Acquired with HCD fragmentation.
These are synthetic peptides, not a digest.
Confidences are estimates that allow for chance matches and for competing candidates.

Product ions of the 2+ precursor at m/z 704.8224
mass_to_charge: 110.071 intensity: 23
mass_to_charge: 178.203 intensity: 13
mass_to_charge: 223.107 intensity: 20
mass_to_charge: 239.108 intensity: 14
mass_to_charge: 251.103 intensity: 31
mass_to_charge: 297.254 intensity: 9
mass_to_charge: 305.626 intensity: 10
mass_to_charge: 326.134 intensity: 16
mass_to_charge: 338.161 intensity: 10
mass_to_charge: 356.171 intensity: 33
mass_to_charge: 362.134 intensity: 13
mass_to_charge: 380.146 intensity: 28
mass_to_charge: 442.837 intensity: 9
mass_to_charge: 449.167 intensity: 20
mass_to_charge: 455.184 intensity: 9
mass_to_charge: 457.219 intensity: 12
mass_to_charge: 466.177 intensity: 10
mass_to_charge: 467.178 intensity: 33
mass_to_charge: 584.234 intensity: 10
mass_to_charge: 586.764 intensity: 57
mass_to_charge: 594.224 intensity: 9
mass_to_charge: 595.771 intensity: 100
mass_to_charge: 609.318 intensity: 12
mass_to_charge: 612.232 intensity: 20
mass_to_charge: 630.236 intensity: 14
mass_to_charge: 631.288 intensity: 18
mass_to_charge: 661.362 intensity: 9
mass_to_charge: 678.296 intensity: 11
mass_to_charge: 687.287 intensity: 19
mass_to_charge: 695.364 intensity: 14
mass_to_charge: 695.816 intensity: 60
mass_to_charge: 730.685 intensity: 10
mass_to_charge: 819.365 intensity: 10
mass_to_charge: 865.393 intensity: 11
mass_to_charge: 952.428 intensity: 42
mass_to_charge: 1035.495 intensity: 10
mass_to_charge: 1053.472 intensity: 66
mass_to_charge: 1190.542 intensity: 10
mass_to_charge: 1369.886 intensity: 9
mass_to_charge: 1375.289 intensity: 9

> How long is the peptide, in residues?
It contains 11 residues.

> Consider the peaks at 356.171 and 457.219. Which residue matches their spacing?
Observed 101.048, residue mass 101.048, matched to threonine (T).

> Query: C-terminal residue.
Arginine, i.e. R.

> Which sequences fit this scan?
- FAHTSEFNYHR	firm

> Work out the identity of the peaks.
- 865.393: y6
- 952.428: y7
- 1053.472: y8
- 1190.542: y9
- 595.771: y9 2+
- 631.288: y10 2+
- 356.171: b3
- 457.219: b4
- 586.764: y9-H2O 2+
- 338.161: b3-H2O
- 695.816: p-H2O 2+
- 455.184: int HTSE
- 110.071: Imm-H

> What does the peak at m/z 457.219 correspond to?
The peak at m/z 457.219 belongs to b4, i.e. the first 4 residues (FAHT), charge 1+.

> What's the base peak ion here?
mz=595.771; ion=y9 2+; description=the last 9 residues (HTSEFNYHR), charge 2+

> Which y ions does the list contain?
y6, y7, y8, y9 and y10.